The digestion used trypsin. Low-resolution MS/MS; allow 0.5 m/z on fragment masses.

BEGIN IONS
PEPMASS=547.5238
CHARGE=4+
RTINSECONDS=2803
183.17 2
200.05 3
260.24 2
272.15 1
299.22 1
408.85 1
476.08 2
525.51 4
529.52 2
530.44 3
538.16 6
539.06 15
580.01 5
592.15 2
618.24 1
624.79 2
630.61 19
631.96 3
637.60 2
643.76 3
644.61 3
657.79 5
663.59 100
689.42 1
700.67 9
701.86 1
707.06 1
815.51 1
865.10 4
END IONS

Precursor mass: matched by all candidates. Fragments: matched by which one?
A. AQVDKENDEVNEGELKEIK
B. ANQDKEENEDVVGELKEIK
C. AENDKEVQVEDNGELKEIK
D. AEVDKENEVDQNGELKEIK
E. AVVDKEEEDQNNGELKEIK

A, i.e. AQVDKENDEVNEGELKEIK. b and y ion matches: 13 for A, 6 for B, 8 for C, 7 for D and 5 for E.

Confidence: high
Labelled peaks:
200.05: b2
260.24: y2
299.22: b3
530.44: y9++
580.01: y10++
592.15: y15+++
630.61: y5 or y16+++
644.61: y11++
663.59: y17+++